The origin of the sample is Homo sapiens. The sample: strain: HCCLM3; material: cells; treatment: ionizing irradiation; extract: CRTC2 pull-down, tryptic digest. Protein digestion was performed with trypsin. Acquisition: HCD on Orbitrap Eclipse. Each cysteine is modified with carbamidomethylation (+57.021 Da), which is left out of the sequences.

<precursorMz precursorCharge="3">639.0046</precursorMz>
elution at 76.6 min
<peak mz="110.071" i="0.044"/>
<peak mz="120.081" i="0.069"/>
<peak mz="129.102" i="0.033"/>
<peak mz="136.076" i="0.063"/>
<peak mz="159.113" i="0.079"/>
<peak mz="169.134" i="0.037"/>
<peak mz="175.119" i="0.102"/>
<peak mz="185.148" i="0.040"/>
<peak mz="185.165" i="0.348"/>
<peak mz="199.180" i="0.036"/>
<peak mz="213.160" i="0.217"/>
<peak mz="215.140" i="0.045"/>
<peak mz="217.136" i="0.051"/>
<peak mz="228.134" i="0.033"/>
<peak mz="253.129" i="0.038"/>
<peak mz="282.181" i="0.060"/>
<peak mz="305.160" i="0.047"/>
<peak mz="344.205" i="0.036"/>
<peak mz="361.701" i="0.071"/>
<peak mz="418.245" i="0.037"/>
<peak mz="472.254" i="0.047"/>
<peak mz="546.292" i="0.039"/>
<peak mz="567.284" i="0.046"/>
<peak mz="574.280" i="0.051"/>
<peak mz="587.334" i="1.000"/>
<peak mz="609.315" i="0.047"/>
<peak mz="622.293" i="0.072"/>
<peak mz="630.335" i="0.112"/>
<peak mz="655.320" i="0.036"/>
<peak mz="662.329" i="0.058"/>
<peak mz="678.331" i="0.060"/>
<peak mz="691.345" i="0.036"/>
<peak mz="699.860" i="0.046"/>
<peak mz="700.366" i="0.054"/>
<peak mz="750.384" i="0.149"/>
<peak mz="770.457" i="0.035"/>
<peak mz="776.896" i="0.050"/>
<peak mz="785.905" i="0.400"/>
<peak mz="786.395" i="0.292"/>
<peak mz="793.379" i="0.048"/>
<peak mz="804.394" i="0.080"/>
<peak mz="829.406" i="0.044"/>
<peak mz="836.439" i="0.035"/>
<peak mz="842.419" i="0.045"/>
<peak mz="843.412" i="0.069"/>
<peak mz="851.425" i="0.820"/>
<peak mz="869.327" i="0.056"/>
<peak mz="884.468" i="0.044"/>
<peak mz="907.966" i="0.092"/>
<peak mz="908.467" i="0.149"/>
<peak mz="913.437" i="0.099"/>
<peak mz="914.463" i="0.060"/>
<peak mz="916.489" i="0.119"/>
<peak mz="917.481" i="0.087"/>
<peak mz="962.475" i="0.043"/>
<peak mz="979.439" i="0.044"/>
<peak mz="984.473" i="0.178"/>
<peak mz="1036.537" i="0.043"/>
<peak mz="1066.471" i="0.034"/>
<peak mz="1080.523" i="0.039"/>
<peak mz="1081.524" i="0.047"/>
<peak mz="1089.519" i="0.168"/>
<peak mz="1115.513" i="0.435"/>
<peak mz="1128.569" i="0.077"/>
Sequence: VLMATNRPDTLDPALMR as its M+1 isotope
Confidence: good, 90%
PTMs: none | Share of listed intensity explained: 56% | Cleavages seen: 10 of 16 | Measured neutral mass: 1913.992 Da (M+1 peak)
Peak labels:
y1: 175.119
a2: 185.165
b2: 213.160
int TL: 215.140
int PAL: 282.181
b3: 344.205
y5: 587.334
b6: 630.335
y12-NH3 2+: 691.345
y12 2+: 699.860
y12 2+ 13C: 700.366
y13 2+: 750.384
y14-H2O 2+: 776.896
y14 2+: 785.905
y15-H2O 2+: 842.419
y15 2+: 851.425
y16 2+: 907.966
y16 2+ 13C: 908.467
y8: 916.489
y10: 1128.569